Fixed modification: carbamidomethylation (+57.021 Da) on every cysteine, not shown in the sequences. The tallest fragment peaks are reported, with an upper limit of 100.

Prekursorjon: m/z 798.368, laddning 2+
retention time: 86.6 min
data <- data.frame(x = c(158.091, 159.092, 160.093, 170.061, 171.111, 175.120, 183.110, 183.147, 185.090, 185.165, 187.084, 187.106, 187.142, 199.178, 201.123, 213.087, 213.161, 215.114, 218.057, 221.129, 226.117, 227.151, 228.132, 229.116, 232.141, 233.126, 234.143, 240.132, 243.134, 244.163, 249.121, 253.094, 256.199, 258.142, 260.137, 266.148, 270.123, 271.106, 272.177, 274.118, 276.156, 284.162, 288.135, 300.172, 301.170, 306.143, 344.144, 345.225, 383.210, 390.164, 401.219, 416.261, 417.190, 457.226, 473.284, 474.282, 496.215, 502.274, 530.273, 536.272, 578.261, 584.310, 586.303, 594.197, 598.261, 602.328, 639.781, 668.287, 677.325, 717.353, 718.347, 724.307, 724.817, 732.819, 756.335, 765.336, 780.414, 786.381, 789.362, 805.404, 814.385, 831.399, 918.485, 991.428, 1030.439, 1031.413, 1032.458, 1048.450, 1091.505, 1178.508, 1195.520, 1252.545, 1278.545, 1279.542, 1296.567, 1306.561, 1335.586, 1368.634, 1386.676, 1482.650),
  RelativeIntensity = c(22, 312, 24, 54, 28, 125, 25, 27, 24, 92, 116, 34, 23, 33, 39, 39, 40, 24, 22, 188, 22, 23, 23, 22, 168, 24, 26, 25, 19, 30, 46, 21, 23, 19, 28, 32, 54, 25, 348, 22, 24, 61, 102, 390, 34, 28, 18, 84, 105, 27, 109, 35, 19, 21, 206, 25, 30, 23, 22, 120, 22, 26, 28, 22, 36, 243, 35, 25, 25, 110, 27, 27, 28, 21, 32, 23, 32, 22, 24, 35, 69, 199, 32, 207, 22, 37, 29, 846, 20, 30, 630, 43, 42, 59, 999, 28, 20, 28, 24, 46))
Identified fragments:
ion	m/z
y1 +R	175.120
y2 +G	232.141
y3 +L	345.225
y4 +A	416.261
y5 +G	473.284
y6 +E	602.328
y7 +D	717.353
y8 +N	831.399
y9 +C	991.428
y9++	496.215
y10 +G	1048.450
y11 +F	1195.520
y11++	598.261
y12 +T	1296.567
y13 +W	1482.650
b2 +IW	300.172
b3 +T	401.219
b6 +FGC	765.336
y1-NH3	158.091
y2-NH3	215.114
y10-H2O	1030.439
y12-H2O	1278.545
y12-NH3	1279.542
y12-H2O++	639.781
y13-H2O++	732.819
b3-H2O	383.210
b4-H2O	530.273
a2	272.177
precursor-H2O++	789.362
WT-H2O internal	270.123
WT internal	288.135
immonium W	159.092
immonium W isotope	160.093
Best match: IWTFGCNDEGALGR (99%)
Modifications: only the fixed ones; Elemental formula: C69H102N20O22S; Monoisotopic mass: 1594.7198 Da; Bond coverage: 13 of 13; Order taken from the database: none

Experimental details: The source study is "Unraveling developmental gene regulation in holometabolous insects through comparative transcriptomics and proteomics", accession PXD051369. Taxon: Bombyx mori. The digestion used trypsin. Instrument = Orbitrap Exploris 480; fragmentation = HCD.